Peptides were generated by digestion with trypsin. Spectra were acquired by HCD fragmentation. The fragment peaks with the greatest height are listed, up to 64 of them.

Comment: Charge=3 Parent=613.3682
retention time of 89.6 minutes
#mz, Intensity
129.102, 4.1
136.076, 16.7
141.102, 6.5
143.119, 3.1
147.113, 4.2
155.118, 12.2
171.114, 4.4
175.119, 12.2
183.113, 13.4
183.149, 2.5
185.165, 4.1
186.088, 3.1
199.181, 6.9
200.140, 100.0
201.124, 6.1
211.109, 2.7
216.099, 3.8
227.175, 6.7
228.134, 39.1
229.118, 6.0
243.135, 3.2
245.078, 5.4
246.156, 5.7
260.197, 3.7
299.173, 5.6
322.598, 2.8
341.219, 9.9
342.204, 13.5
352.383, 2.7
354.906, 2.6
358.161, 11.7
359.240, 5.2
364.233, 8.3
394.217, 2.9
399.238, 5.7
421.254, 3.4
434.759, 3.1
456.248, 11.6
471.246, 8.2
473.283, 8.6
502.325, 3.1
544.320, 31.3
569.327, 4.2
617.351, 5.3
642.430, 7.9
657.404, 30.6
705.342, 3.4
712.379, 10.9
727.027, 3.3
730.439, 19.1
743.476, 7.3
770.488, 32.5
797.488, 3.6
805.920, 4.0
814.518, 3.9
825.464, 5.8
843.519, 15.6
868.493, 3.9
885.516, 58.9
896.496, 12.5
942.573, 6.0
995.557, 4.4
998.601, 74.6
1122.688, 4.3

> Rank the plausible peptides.
- LLHYQGIAVILDELLK | 99%

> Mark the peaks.
147.113 y1 | 260.197 y2 | 502.325 y4 | 617.351 y5 | 730.439 y6 | 843.519 y7 | 942.573 y8 | 227.175 b2 | 364.233 b3 | 712.379 b6 | 825.464 b7 | 896.496 b8 | 995.557 b9 | 129.102 y1-H2O | 199.181 a2 | 136.076 Y immonium

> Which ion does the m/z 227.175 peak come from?
Assignment for m/z 227.175: b2, i.e. the first 2 residues (LL), charge 1+.

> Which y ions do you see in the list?
y1, y2, y4, y5, y6, y7 and y8.

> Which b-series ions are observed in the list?
b2, b3, b6, b7, b8 and b9.